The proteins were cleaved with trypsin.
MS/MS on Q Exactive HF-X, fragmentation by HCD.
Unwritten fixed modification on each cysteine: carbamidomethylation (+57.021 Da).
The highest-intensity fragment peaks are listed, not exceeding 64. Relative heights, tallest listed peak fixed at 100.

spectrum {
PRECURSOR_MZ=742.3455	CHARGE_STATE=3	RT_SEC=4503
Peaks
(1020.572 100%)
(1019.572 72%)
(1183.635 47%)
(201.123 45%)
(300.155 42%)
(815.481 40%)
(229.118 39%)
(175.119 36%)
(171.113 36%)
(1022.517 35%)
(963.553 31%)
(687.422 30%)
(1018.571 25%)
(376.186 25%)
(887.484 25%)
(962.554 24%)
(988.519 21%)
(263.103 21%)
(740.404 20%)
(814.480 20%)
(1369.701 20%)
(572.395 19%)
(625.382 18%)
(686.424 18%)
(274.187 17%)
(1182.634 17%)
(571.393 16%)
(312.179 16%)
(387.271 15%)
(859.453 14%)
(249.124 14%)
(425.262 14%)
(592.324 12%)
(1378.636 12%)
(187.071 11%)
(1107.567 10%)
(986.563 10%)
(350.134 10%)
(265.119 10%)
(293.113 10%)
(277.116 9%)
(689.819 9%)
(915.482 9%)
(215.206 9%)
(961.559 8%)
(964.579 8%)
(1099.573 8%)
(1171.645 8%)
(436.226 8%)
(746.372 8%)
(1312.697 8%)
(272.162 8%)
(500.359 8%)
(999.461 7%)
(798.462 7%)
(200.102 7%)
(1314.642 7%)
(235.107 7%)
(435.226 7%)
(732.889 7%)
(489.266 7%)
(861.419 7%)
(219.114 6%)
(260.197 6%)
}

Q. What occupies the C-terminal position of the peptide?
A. R, arginine.

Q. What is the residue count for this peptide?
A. 19 residues long.

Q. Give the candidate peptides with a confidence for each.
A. VEFEDNLGDAM[Oxidation]TFDSIIHR
Confidence: 0.99

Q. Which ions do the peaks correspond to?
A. 175.119: y1, 312.179: y2, 425.262: y3, 625.382: y5, 740.404: y6, 887.484: y7, 988.519: y8, 1378.636: y12, 689.819: y12^2+, 746.372: y13^2+, 229.118: b2, 376.186: b3, 435.226: y7-H2O^2+, 1314.642: y12-CH4SO, 201.123: a2, 350.134: int FDS

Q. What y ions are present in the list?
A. y1, y2, y3, y5, y6, y7, y8, y12 and y13.

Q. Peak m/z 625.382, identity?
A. At m/z 625.382 the ion is y5, which denotes the last 5 residues (SIIHR), charge 1+.